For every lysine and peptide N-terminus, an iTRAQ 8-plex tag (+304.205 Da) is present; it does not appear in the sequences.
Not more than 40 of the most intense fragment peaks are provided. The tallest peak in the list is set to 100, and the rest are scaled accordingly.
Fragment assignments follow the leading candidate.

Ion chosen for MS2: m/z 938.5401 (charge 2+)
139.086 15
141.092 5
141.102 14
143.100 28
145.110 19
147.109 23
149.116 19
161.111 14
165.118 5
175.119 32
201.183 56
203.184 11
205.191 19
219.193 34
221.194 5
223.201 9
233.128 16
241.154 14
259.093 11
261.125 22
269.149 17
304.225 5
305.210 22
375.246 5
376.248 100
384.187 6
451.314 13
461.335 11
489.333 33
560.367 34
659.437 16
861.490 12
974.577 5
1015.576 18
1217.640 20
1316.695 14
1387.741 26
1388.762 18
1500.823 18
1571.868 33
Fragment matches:
175.119	y1
305.210	intact tag
376.248	b1
384.187	y3-NH3
461.335	a2
489.333	b2
560.367	b3
659.437	b4
861.490	b6
974.577	b7
1015.576	y9
1217.640	y11
1316.695	y12
1387.741	y13
1500.823	y14
Match: AIAVSDLITSVTPER (firm)
Modifications: only the fixed ones | Elemental formula: C75[13C]7H142N21[15N]O27 | Backbone bonds with an ion: 7 of 14

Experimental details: Biological source: Acanthochromis polyacanthus. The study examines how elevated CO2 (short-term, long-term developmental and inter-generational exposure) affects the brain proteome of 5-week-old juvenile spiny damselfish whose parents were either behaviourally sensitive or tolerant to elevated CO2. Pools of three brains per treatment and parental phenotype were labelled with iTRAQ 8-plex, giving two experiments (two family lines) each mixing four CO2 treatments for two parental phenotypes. Sample details: material: whole brain; time: juvenile, 5 weeks old; extract: protein, tryptic peptides, SCX fractionated; mixed channels: control and elevated CO2 (short-term, long-term, inter-generational) for sensitive and tolerant parental phenotypes. Protein digestion was performed with trypsin. The peptides were measured on Q Exactive HF.